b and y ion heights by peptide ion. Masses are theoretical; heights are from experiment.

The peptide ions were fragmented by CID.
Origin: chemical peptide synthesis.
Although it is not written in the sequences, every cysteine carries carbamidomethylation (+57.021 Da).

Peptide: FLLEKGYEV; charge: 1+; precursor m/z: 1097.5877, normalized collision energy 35
374.244 50 b3
503.286 200 b4
595.309 360 y5
631.381 140 b5
688.403 260 b6
724.351 180 y6
837.435 190 y7
851.466 769 b7
950.519 20 y8
980.509 999 b8

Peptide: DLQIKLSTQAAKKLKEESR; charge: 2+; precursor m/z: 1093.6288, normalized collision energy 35
357.177 80 b3
391.194 50 y3
470.261 70 b4
520.236 60 y4
580.343 10 y10^2+
598.356 20 b5
648.331 130 y5
649.377 20 b12^2+
694.896 10 y12^2+
711.440 130 b6
738.412 20 y13^2+
761.415 200 y6
794.954 40 y14^2+
798.472 40 b7
859.002 200 y15^2+
889.510 320 y7
898.536 10 b16^2+
899.520 20 b8
915.544 170 y16^2+
963.057 20 b17^2+
979.573 70 y17^2+
1006.573 70 b18^2+
1017.605 200 y8
1027.578 140 b9
1036.115 999 y18^2+
1098.615 20 b10
1159.679 250 y10
1169.652 40 b11
1287.738 150 y11
1297.747 100 b12
1388.786 240 y12
1425.842 130 b13
1475.818 589 y13
1538.927 70 b14
1588.902 420 y14
1667.021 60 b15
1716.997 140 y15
1796.064 60 b16
1830.081 30 y16
1925.107 100 b17

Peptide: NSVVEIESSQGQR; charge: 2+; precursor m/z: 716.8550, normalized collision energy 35
202.082 10 b2
301.151 370 b3
303.178 90 y2
360.199 549 y3
396.186 10 y7^2+
400.219 240 b4
488.258 430 y4
517.249 20 y9^2+
529.262 210 b5
566.783 60 y10^2+
575.290 559 y5
616.318 120 y11^2+
642.346 430 b6
659.833 90 y12^2+
662.322 989 y6
771.388 430 b7
791.364 999 y7
858.420 270 b8
904.448 480 y8
945.452 140 b9
1033.491 749 y9
1073.511 370 b10
1130.532 140 b11
1132.559 659 y10
1231.628 60 y11
1258.591 220 b12

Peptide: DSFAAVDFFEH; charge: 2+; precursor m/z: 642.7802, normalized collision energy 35
350.135 125 b3
421.172 250 b4
432.188 208 y3
492.209 437 b5
541.751 395 y9^2+
579.256 208 y4
585.267 125 y10^2+
591.277 541 b6
694.283 999 y5
706.304 104 b7
793.352 874 y6
853.373 146 b8
864.389 666 y7
935.426 375 y8
1000.441 62 b9
1082.494 42 y9
1129.484 21 b10

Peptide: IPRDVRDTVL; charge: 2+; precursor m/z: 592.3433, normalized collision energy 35
332.218 20 y3
351.711 10 y6^2+
367.245 40 b3
369.224 90 b6^2+
426.738 619 b7^2+
477.262 90 b8^2+
482.272 799 b4
487.275 100 y8^2+
526.796 140 b9^2+
535.801 999 y9^2+
581.341 20 b5
603.346 10 y5
702.414 689 y6
817.441 110 y7